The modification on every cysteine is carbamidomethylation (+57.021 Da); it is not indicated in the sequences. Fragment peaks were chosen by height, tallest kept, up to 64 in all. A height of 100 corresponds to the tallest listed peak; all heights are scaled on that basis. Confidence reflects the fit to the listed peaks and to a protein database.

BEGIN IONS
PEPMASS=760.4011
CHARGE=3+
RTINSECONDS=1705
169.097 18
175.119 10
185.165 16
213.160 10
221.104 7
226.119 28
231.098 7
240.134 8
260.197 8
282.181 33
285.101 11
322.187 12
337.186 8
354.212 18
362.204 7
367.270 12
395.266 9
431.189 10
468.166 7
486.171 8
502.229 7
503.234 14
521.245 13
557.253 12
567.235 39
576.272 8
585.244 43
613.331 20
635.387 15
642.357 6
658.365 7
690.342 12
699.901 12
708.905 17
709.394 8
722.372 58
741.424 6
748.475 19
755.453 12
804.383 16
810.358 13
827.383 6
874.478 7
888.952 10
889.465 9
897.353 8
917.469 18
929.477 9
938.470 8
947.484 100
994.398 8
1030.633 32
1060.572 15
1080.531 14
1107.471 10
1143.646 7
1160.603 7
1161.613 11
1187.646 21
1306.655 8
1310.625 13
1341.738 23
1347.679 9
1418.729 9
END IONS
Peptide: HM[+15.9949]NSVPQKPALIPQPTFTEK
Match confidence: 0.90
Mods: oxidation on M2; Molecular formula: C102H163N27O30S; Mass error: +1.5 ppm; Explained intensity: 45%; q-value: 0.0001; Source protein: Nuclear pore complex protein Nup107 (NUP107, P57740); Protein's organism: Homo sapiens; Neutral mass: 2278.181 Da; Residues whose order the peaks leave open: H1-M2, N3-S4, P6-Q7, P9-L11, P13-Q14, P15-K20
Assignments:
221.104,b2-CH4SO
282.181,int. PAL
285.101,b2
354.212,int. PQK
395.266,int. PALI
468.166,b4-H2O
486.171,b4
521.245,b5-CH4SO
557.253,a5
567.235,b5-H2O
585.244,b5
635.387,int. PQKPAL
722.372,y6
810.358,b7
929.477,y8-H2O
947.484,y8
1060.572,y9
1341.738,y12

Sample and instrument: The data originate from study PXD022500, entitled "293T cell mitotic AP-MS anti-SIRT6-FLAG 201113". Organism: Homo sapiens. Conditions of this sample: strain: HEK293T; material: cells; treatment: paclitaxel (mitotic arrest); time: mitosis; medium: DMEM with 10% fetal bovine serum; extract: anti-FLAG immunoprecipitation, in-gel digest. Digestion was done with trypsin. Setup: Q Exactive HF, HCD.